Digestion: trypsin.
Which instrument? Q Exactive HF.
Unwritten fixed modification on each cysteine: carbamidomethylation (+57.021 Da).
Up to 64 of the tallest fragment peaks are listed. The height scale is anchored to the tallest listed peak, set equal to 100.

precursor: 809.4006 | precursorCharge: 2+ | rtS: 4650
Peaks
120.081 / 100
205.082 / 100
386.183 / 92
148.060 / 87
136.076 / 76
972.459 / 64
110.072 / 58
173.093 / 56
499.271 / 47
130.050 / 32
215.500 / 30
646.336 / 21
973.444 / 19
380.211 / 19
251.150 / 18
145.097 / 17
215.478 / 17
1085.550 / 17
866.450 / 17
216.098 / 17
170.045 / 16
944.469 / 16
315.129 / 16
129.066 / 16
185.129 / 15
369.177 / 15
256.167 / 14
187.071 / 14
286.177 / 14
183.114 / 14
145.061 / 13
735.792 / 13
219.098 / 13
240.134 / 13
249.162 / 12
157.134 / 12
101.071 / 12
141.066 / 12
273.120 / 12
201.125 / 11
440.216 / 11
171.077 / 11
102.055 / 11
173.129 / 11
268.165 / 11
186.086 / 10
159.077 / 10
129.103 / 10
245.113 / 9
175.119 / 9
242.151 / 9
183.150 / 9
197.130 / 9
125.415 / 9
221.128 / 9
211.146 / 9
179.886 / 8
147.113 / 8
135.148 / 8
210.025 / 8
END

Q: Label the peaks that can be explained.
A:
y1 +E 148.060
y2 +G 205.082
b3 +TFH 386.183
b4 +I 499.271
b5 +F 646.336
b7 +YY 972.459
b8 +L 1085.550
y1-H2O 130.050
y2-H2O 187.071
y4-H2O 315.129
a2 221.128
a7 944.469
internal-GA-CO 101.071
internal-GA 129.066
internal-SG 145.061
internal-LS-CO 173.129
internal-LS-H2O 183.114
internal-GAG 186.086
internal-LS 201.125
internal-SGA 216.098
internal-HI 251.150
internal-SGAG 273.120
internal-YYL 440.216
Imm-E 102.055
Imm-H 110.072
Imm-F 120.081
Imm-Y 136.076

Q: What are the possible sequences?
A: TFHIFYYLLSGAGE
Confidence in the match: secure

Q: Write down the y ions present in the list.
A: y1 and y2.

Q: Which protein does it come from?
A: Myosin-9 (Myh9, Q8VDD5), residues 273 to 286.

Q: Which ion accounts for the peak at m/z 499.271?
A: The peak at m/z 499.271 is assigned to b4, which represents the first 4 residues (TFHI), charge 1+.